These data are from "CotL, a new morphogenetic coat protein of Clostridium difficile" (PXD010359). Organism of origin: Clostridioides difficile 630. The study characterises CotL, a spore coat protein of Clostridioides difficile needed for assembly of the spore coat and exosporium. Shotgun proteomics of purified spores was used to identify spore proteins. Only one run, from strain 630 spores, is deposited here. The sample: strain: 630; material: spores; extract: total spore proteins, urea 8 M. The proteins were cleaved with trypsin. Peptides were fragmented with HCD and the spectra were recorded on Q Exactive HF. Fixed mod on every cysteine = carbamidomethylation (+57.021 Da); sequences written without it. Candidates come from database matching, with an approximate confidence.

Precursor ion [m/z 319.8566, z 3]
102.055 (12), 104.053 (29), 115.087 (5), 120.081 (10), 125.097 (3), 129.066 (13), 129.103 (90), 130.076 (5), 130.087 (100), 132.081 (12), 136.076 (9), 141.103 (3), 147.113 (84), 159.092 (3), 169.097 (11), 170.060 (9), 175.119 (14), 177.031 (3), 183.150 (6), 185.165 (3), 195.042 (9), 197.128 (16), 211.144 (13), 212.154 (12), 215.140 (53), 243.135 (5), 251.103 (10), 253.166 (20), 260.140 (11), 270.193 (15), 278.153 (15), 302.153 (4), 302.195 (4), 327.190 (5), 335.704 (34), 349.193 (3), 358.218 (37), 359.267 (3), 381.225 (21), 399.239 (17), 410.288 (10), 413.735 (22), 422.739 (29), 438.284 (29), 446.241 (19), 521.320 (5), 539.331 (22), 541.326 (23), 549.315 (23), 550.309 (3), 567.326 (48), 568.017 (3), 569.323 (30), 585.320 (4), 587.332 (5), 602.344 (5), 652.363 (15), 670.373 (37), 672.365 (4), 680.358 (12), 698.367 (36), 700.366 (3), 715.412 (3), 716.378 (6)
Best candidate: LELRPAMK
Match confidence: 99%
Precursor mass error: +0.3 ppm
Matched intensity: 48%
Bond coverage: 7 of 7
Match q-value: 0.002
From protein: Alanine racemase (alr2, Q180W0)
Location: 242-249
Precursor neutral mass: 956.548 Da
Order not fixed by the main ion series: none
Fragment assignments: imm. E (102.055); imm. M (104.053); y1-H2O (129.103); y1-NH3 (130.087); y1 (147.113); a2 (215.140); b2 (243.135); y2 (278.153); y3 (349.193); y6^2 (358.218); y7-H2O^2 (413.735); y7^2 (422.739); internal LRPA (438.284); y4 (446.241); y5-NH3 (585.320); y5 (602.344)